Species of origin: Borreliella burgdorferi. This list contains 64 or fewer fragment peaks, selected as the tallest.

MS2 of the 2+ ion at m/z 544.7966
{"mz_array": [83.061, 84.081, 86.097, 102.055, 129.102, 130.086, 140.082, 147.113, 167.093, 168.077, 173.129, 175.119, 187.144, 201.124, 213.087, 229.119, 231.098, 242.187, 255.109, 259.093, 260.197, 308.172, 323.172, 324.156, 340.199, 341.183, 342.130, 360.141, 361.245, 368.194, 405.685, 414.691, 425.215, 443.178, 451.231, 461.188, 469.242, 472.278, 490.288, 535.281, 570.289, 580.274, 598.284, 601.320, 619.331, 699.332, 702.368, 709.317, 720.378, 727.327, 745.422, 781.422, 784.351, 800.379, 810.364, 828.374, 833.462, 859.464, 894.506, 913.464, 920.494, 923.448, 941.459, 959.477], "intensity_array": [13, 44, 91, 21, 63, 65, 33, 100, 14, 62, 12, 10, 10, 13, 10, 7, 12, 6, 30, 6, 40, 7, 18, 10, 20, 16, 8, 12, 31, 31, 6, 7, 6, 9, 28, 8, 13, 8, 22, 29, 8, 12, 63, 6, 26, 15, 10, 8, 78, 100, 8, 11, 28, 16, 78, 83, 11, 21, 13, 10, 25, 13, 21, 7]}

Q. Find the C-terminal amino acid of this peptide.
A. Lysine, i.e. K.

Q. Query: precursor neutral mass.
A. Neutral mass: 1087.579 Da; formula: (m/z − 1.00728) × 2.

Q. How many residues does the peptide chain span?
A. The peptide is 8 residues long.

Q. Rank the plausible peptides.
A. KLDY(ph)KTLK
Match probability: 0.98

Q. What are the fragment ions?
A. 84.081 [imm. K-17] | 86.097 [imm. L/I] | 129.102 [y1-18] | 130.086 [y1-17] | 147.113 [y1] | 242.187 [b2] | 260.197 [y2] | 340.199 [b3-17] | 361.245 [y3]

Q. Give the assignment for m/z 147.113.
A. The ion y1 accounts for m/z 147.113: the last residue (K), charge 1+.

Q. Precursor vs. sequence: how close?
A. The error is +9.9 ppm, given a calculated m/z of 544.7912.

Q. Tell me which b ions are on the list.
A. b2.

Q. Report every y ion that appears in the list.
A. y1, y2 and y3.